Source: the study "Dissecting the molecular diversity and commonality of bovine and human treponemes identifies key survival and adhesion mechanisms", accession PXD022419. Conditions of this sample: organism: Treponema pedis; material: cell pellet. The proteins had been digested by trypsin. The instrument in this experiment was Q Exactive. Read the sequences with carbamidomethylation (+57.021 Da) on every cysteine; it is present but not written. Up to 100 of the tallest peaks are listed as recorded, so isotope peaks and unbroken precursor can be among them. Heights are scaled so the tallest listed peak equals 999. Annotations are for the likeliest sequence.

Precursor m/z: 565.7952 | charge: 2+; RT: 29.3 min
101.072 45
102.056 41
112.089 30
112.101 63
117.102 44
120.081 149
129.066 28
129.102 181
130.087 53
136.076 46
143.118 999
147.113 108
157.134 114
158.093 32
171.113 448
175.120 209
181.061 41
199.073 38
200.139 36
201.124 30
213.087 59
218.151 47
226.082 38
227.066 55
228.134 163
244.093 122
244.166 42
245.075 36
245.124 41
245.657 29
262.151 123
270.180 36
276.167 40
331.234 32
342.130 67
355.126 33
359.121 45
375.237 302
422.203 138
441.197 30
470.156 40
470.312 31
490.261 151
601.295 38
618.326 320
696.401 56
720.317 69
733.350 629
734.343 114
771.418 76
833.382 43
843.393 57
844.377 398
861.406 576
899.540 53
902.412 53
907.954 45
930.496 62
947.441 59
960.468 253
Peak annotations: 101.072 = Q immonium, 112.089 = R-NH3 immonium, 143.118 = a(2), 158.093 = y(1)-NH3, 171.113 = b(2), 175.120 = y(1), 200.139 = internal VQ-CO, 201.124 = internal LS, 228.134 = internal VQ, 244.093 = internal QD, 245.124 = y(2)-NH3, 262.151 = y(2), 270.180 = b(3), 359.121 = internal DQD, 375.237 = y(3), 422.203 = y(7)-H2O^2, 490.261 = y(4), 601.295 = y(5)-NH3, 618.326 = y(5), 733.350 = y(6), 843.393 = y(7)-H2O, 844.377 = y(7)-NH3, 861.406 = y(7), 960.468 = y(8)
Putative IDs:
1. GIVQDQDLSR: 99%
Chemical formula: C46H79N15O18 | Error: +2.7 ppm | Matched intensity: 71% | Backbone bonds with an ion: 8 of 9 | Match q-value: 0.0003 | Protein: ATP-dependent protease ATPase subunit HslU (hslU, S5ZW75) | Location: 475-484 | Order not fixed by the main ion series: G1-I2